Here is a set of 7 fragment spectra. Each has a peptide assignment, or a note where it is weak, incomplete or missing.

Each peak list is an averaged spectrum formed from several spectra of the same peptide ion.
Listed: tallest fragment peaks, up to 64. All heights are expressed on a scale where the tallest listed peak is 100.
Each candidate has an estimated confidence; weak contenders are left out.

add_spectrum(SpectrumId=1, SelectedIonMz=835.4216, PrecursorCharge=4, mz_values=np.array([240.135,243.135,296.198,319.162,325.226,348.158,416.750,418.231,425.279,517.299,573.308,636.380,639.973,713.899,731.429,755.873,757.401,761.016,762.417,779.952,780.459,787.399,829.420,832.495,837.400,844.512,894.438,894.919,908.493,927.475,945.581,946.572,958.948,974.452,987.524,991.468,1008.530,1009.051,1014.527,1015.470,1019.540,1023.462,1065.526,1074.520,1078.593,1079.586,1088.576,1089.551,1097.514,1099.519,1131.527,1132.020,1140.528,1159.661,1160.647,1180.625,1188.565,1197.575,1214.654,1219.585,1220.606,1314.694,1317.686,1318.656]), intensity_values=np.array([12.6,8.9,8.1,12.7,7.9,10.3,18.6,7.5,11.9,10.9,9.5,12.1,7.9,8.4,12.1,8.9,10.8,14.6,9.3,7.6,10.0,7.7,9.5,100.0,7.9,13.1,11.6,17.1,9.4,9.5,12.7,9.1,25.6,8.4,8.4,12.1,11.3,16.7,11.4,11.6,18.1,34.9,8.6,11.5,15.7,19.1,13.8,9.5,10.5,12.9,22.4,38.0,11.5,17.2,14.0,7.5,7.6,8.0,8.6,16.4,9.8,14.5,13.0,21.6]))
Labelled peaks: [(319.162, "y3 +DGK"), (418.231, "y4 +V"), (517.299, "y5 +V"), (731.429, "y7 +TI"), (844.512, "y8 +L"), (1159.661, "y11 +SEV"), (243.135, "b2 +IE"), (1097.514, "b9"), (1160.647, "y11 isotope")]
Suggested sequence: IELDHDKVM[+15.9949]NMQAKAEFYSEVLTIVVDGK
Confidence: 0.55
Alternatives: IELDHDKVMNM[+15.9949]QAKAEFYSEVLTIVVDGK (0.35)
Same sequence; the site is what is uncertain.

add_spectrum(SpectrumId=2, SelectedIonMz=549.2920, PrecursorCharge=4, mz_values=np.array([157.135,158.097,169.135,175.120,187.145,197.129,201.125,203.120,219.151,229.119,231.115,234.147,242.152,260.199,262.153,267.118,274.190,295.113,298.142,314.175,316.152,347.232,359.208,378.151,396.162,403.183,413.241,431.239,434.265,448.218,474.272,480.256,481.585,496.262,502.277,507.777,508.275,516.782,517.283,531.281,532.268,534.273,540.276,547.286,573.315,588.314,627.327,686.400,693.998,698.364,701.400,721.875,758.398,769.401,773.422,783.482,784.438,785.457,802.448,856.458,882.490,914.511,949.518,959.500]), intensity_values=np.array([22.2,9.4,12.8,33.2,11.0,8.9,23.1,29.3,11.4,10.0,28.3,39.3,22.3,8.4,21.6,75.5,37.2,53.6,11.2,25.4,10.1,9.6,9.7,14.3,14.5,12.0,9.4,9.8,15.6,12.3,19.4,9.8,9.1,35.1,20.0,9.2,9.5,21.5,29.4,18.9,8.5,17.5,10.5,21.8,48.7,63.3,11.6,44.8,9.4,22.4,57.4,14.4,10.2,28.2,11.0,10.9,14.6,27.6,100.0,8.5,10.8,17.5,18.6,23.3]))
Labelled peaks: [(175.120, "y1 +R"), (627.327, "y5"), (698.364, "y6 +A"), (769.401, "y7 +A"), (882.490, "y8 +L"), (784.438, "b16^2+"), (158.097, "y1-17"), (508.275, "y4-18"), (157.135, "a2")]
Suggested sequence: IAQKVGEEGVETALAATVHDR
Confidence: 0.90
Alternatives: -
Mods: none; Calculated monoisotopic mass: 2193.1390 Da; Share of listed intensity explained: 12%; Backbone bonds with an ion: 5 of 20

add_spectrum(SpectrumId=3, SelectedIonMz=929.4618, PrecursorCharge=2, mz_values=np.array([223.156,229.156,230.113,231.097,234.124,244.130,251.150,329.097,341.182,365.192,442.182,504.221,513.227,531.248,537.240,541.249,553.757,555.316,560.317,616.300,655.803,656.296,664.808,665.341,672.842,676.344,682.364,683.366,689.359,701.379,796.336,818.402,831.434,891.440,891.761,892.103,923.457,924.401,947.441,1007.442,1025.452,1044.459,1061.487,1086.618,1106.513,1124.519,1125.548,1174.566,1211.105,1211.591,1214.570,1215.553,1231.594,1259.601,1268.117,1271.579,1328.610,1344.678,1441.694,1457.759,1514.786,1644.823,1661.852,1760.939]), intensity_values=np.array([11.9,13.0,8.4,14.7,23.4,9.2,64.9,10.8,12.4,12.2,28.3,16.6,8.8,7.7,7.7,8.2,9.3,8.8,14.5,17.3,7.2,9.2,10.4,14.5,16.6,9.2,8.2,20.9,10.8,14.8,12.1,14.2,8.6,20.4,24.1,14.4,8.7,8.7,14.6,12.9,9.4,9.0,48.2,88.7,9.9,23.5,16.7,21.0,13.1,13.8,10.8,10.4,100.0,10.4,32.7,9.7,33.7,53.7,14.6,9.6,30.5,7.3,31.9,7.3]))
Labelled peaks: [(251.150, "b2 +IH"), (365.192, "b3 +N"), (537.240, "b5 +GD"), (796.336, "b7 +MQ"), (924.401, "b8 +Q"), (1025.452, "b9 +T"), (513.227, "b9^2+"), (1124.519, "b10 +V"), (1271.579, "b11 +F"), (1328.610, "b12 +G"), (664.808, "b12^2+"), (1441.694, "b13 +I"), (1007.442, "b9-18"), (504.221, "b9-18^2+"), (1106.513, "b10-18"), (553.757, "b10-18^2+"), (655.803, "b12-18^2+"), (656.296, "b12-17^2+"), (223.156, "a2")]
Suggested sequence: IHNGDMQQTVFGILGIN[+0.9840]
Confidence: 0.99
Alternatives: -
Mods: deamidation on N17; Calculated monoisotopic mass: 1856.9091 Da; Share of listed intensity explained: 25%; Backbone bonds with an ion: 10 of 16

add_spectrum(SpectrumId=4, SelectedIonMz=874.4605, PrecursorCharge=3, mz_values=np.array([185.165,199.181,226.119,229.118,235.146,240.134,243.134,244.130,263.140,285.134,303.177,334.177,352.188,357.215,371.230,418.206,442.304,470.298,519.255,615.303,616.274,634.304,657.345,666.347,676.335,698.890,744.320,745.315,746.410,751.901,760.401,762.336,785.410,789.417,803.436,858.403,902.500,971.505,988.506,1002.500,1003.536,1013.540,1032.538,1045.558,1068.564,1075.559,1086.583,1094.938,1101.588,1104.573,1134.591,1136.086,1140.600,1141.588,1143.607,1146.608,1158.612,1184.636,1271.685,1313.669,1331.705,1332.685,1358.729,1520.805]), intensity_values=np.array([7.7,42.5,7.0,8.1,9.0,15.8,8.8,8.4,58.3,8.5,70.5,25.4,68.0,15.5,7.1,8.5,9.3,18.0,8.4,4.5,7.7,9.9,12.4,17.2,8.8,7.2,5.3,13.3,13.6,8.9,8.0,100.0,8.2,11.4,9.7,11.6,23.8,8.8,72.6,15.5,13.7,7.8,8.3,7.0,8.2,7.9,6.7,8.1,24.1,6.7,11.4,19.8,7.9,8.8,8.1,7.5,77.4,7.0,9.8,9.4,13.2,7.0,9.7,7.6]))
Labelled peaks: [(303.177, "y2 +QR"), (418.206, "y3 +D"), (519.255, "y4 +T"), (371.230, "b4"), (470.298, "b5 +V"), (746.410, "b7 +FE"), (803.436, "b8 +G"), (902.500, "b9 +V"), (1003.536, "b10 +T"), (616.274, "y5-18"), (745.315, "y6-18"), (858.403, "y7-18"), (1141.588, "y10-18"), (785.410, "b8-18"), (1086.583, "b11-18"), (1143.607, "b12-18"), (1331.705, "b14-18"), (199.181, "a2"), (442.304, "a5"), (226.119, "int. SGV-18"), (244.130, "int. SGV"), (357.215, "int. LSGV")]
Suggested sequence: ILSGVFEGVTTGTSIGLLIEN[+0.9840]TDQR
Confidence: 0.90
Alternatives: -
Mods: deamidation on N21; Calculated monoisotopic mass: 2620.3596 Da; Share of listed intensity explained: 31%; Backbone bonds with an ion: 9 of 24

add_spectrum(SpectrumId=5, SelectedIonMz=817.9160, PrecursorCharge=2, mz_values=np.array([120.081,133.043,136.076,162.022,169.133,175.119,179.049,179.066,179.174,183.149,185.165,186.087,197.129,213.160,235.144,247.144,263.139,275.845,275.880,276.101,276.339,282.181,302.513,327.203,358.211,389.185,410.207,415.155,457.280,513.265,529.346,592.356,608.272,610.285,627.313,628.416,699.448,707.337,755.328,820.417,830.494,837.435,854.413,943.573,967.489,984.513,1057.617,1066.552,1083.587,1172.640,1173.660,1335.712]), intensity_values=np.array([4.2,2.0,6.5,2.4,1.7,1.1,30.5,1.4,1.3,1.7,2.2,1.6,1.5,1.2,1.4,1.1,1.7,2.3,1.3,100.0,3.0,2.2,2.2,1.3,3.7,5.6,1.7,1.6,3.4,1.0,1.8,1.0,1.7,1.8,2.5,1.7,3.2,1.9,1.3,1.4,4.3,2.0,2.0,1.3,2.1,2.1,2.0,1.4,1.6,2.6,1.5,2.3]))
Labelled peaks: [(179.049, "y1 +C[+57.0215]"), (276.101, "y2 +P"), (389.185, "y3 +L"), (213.160, "b2 +IV"), (327.203, "b3 +N"), (513.265, "b5 +AD"), (627.313, "b6 +N"), (837.435, "b8 +PL"), (984.513, "b9 +F"), (1083.587, "b10 +V"), (610.285, "b6-17"), (707.337, "b7-17"), (820.417, "b8-17"), (967.489, "b9-17"), (1066.552, "b10-17"), (185.165, "a2"), (186.087, "int. NA"), (235.144, "int. VY-28"), (247.144, "int. FV"), (263.139, "int. VY"), (358.211, "int. PLF"), (410.207, "int. FVY"), (415.155, "int. NADN"), (457.280, "int. PLFV"), (120.081, "imm(F)"), (133.043, "imm(C(cam))"), (136.076, "imm(Y)")]
Suggested sequence: IVNADNPLFVYLPC[+57.0215]
Confidence: 0.99
Alternatives: -
Mods: carbamidomethylation on C14; Calculated monoisotopic mass: 1633.8174 Da; Share of listed intensity explained: 79%; Backbone bonds with an ion: 10 of 13

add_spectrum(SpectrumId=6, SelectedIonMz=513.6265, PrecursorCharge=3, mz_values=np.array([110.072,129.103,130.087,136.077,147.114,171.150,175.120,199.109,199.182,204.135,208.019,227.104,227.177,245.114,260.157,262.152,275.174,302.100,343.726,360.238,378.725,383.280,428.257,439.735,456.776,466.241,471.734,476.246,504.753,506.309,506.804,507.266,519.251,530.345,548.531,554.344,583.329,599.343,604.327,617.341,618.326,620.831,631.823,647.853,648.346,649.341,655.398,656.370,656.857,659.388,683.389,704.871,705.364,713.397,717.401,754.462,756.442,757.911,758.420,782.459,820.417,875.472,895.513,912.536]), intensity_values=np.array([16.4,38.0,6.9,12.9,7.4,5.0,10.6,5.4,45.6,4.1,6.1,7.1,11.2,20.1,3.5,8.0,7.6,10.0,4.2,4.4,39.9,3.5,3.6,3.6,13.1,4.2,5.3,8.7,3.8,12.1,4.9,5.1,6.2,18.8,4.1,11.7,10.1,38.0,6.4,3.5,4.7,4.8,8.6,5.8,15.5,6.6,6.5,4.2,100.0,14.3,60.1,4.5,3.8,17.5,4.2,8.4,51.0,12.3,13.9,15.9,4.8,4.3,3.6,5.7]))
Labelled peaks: [(175.120, "y1 +R"), (343.726, "y6^2+"), (912.536, "y8 +PE"), (456.776, "y8^2+"), (506.309, "y9^2+ +V"), (599.343, "y11^2+ +GE"), (656.857, "y12^2+ +N[+0.9840]"), (713.397, "y13^2+ +I"), (227.177, "b2 +II"), (895.513, "y8-17"), (647.853, "y12-18^2+"), (648.346, "y12-17^2+"), (199.182, "a2"), (302.100, "int. N[+0.9840]GE"), (428.257, "int. EGLK"), (506.804, "y9^2+ isotope")]
Suggested sequence: IIN[+0.9840]GEVPEGLKGRR
Confidence: 0.99
Alternatives: -
Mods: deamidation on N3; Calculated monoisotopic mass: 1537.8576 Da; Share of listed intensity explained: 37%; Backbone bonds with an ion: 7 of 13

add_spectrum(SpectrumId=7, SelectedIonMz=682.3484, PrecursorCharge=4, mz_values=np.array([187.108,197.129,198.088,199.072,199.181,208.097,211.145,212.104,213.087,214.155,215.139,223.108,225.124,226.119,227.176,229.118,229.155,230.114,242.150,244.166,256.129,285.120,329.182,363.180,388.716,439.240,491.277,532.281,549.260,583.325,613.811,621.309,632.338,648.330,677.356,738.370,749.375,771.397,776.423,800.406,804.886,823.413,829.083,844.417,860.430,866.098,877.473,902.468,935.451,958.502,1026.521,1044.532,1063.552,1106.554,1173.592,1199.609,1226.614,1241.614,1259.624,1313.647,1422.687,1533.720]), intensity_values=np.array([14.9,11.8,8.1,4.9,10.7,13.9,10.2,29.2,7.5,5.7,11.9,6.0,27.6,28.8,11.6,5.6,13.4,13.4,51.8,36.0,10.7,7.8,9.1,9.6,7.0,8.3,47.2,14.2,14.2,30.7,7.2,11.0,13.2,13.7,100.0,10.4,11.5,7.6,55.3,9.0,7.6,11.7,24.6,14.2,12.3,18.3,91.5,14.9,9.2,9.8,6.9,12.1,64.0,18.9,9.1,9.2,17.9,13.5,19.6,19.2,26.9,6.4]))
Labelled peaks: [(491.277, "y4"), (677.356, "y5 +W"), (776.423, "y6 +V"), (388.716, "y6^2+"), (877.473, "y7 +T"), (439.240, "y7^2+"), (1063.552, "y8 +W"), (532.281, "y8^2+"), (1226.614, "y9 +Y"), (613.811, "y9^2+"), (1313.647, "y10 +S"), (1106.554, "y18^2+"), (1199.609, "y20^2+ +SV"), (829.083, "y21^3+ +S"), (242.150, "b2 +IQ"), (329.182, "b3 +S"), (225.124, "b2-17"), (823.413, "b15-18^2+"), (214.155, "a2"), (187.108, "int. SV"), (213.087, "int. PD"), (229.118, "int. DI")]
Suggested sequence: IQSSVTTRPDISQSYWTVWGMRK
Confidence: 0.90
Alternatives: -
Mods: none; Calculated monoisotopic mass: 2725.3646 Da; Share of listed intensity explained: 53%; Backbone bonds with an ion: 10 of 22

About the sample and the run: This one is from Escherichia coli. For these spectra the fragmentation method was HCD.